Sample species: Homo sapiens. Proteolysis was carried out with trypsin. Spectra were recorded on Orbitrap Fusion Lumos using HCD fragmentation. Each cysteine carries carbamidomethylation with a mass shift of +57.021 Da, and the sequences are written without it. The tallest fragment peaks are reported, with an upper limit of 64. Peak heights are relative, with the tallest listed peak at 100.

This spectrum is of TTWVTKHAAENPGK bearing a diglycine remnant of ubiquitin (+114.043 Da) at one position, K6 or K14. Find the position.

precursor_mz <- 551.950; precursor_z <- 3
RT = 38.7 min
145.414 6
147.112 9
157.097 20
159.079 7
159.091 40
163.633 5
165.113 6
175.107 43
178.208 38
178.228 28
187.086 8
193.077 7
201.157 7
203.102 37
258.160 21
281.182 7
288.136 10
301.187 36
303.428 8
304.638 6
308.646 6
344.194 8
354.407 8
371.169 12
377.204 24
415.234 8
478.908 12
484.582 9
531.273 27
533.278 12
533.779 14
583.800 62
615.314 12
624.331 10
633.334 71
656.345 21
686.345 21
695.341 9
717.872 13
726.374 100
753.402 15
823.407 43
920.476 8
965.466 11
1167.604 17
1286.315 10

The modification is placed on K6, which gives TTWVTK[GG]HAAENPGK. Agreement with y3+ at 301.187, y7+ at 686.345 and y8+ at 823.407 is found for K6 but not for K14.

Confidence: 99%
Ion assignments:
147.11: y1+
159.09: immonium W
175.11: a2+
203.10: b2+
288.14: int(TW)
301.19: y3+
344.19: int(TK[GG])
371.17: b3-H2O+
415.23: y4+
484.58: y12+++
533.28: y9++
533.78: y9++ iso1
583.80: y10++
615.31: y6+
624.33: y11-H2O++
633.33: y11++
686.35: y7+
717.87: y12-NH3++
726.37: y12++
823.41: y8+